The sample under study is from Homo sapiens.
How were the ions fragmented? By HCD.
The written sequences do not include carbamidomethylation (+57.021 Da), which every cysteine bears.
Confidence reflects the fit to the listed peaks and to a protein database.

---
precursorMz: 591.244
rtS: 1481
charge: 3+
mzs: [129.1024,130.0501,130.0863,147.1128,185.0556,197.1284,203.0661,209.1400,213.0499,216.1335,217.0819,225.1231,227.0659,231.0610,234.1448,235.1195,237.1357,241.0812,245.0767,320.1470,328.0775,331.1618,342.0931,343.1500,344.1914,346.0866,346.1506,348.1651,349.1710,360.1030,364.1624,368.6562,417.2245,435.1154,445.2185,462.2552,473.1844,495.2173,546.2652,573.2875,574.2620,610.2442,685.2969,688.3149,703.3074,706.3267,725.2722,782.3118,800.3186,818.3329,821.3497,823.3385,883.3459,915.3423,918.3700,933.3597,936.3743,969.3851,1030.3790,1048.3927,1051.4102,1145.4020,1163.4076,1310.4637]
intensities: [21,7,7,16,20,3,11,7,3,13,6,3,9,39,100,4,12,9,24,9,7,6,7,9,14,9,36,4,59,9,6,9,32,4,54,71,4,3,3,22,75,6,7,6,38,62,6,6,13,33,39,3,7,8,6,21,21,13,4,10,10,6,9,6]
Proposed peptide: EPHVEEDDDDELDSK
Probability: 99%
Next best: none found
Elemental formula: C71H106N18O35
Calculated mass: 1770.7068 Da
Bonds covered: 9 of 14
Neutral mass: 1770.710 Da
Labelled peaks: 129.1024 -> y1-H2O+; 130.0863 -> y1-NH3+; 147.1128 -> y1+; 185.0556 -> int DS-H2O; 203.0661 -> int DS; 209.1400 -> int HV-CO; 216.1335 -> y2-H2O+; 217.0819 -> int ED-CO; 227.0659 -> int ED-H2O; 231.0610 -> int DD; 234.1448 -> y2+; 235.1195 -> int PH; 237.1357 -> int HV; 245.0767 -> int ED; 331.1618 -> y3-H2O+; 342.0931 -> int EDD-H2O; 346.0866 -> int DDD; 346.1506 -> b3-H2O+; 349.1710 -> y3+; 360.1030 -> int EDD; 364.1624 -> b3+; 445.2185 -> b4-H2O+; 462.2552 -> y4+; 473.1844 -> int VEED; 495.2173 -> int HVEE; 573.2875 -> y5-H2O+; 574.2620 -> b5-H2O+; 688.3149 -> y6-H2O+; 703.3074 -> b6-H2O+; 706.3267 -> y6+; 818.3329 -> b7-H2O+; 821.3497 -> y7+; 918.3700 -> y8-H2O+; 933.3597 -> b8-H2O+; 936.3743 -> y8+; 1048.3927 -> b9-H2O+; 1051.4102 -> y9+; 1163.4076 -> b10-H2O+; 1310.4637 -> b11+